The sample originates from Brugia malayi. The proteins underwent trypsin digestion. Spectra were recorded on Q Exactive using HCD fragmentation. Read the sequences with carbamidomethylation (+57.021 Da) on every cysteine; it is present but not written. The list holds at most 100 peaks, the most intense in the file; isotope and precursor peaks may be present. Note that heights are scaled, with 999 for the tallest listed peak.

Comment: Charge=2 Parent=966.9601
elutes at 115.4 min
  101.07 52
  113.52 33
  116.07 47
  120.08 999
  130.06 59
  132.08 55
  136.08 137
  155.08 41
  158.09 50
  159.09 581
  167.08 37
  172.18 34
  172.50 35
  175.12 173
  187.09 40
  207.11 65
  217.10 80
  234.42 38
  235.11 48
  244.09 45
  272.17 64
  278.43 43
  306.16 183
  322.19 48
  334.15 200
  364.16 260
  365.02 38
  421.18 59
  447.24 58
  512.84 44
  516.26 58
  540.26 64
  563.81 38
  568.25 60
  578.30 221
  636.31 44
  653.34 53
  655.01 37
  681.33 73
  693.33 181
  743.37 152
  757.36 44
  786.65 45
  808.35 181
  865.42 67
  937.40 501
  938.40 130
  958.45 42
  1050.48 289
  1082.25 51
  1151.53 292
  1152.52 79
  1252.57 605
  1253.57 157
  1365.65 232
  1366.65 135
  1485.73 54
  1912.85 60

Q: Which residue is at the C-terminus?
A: Arginine (R)

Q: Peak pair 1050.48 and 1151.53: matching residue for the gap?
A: The spacing of 101.05 matches threonine (T), whose residue mass is 101.05.

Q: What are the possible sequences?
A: FSFWLTTIEDDQQFR
Chance of being right: 99%

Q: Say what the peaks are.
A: 175.12 [y1], 322.19 [y2], 578.30 [y4], 693.33 [y5], 808.35 [y6], 937.40 [y7], 1050.48 [y8], 1151.53 [y9], 1252.57 [y10], 1365.65 [y11], 235.11 [b2], 568.25 [b4], 681.33 [b5], 158.09 [y1-NH3], 217.10 [b2-H2O], 364.16 [b3-H2O], 865.42 [b7-H2O], 207.11 [a2], 540.26 [a4], 653.34 [a5], 958.45 [precursor-NH3++], 244.09 [int DQ], 306.16 [int FW-CO], 334.15 [int FW], 421.18 [int SFW], 447.24 [int FWL], 101.07 [Q immonium], 120.08 [F immonium], 159.09 [W immonium], 938.40 [y7 M+1], 1253.57 [y10 M+1], 1366.65 [y11 M+1]

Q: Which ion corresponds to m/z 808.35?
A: Peak at m/z 808.35, assigned y6: the last 6 residues (DDQQFR), charge 1+.

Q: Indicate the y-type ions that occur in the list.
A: y1, y2, y4, y5, y6, y7, y8, y9, y10 and y11.